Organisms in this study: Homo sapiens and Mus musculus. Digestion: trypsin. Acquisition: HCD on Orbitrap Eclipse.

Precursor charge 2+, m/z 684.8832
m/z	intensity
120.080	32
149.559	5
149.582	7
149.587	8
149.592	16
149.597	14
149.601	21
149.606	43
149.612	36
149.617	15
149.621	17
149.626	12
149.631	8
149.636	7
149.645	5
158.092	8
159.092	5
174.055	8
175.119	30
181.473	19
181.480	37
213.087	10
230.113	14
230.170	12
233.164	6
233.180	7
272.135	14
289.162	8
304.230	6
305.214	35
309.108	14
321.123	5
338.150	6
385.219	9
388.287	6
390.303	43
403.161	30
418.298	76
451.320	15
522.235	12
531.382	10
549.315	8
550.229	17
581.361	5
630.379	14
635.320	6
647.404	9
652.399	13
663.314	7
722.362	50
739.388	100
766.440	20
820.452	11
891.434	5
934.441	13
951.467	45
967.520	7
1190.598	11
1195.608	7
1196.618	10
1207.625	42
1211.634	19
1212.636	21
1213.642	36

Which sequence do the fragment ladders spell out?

Since the precursor at m/z 684.8832 has charge 2+, its neutral mass is 1367.752 Da.

y-ion series, C-terminus onward, starting at 19.018 (water plus a proton):
y1 175.119: +156.101 = R
y2 289.162: +114.043 = N
y4 549.315: +260.153 = a gap, perhaps F + L/I
y5 739.388: +190.073 = W(+3.99)
y7 951.467: +212.079 = a gap, perhaps D + P
From the last y ion to the intact peptide (MH+): 417.29 = L/I with the terminal +304.21

b ions: N-terminus first, starting mass one proton (1.007):
b1 418.298: +417.291 = L/I with the terminal +304.21
b3 630.379: +212.081 = a gap, perhaps D + P
b4 820.452: +190.073 = W(+3.99)
b5 967.520: +147.068 = F
From the last b ion to the whole peptide (MH+, less water): 383.23 = residues not identified by this step

Given the precursor mass, the b ion at 967.520 and the y ion at 289.162 break bonds that are 113.08 apart: L/I

Together the steps give (tmtpro)-L(212.081 Da)W(kyn)FLNR, with each open stretch written as its mass. Each L may be isoleucine.

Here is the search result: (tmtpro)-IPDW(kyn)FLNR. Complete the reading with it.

Gap 212.081 -> PD (212.080)
Its calculated mass is 1367.752 Da, and the precursor gives 1367.752.

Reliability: 0.90
Peak annotations: 120.080 [imm(F)] | 158.092 [y1-NH3] | 159.092 [imm(W)] | 175.119 [y1] | 213.087 [internal PD] | 272.135 [y2-NH3] | 289.162 [y2] | 305.214 [tag ion] | 338.150 [internal W(kyn)F] | 385.219 [y3-NH3] | 390.303 [a1] | 403.161 [internal PDW(kyn)] | 418.298 [b1] | 549.315 [y4] | 550.229 [internal PDW(kyn)F] | 630.379 [b3] | 663.314 [internal PDW(kyn)FL] | 722.362 [y5-NH3] | 739.388 [y5] | 820.452 [b4] | 934.441 [y7-NH3] | 951.467 [y7] | 967.520 [b5]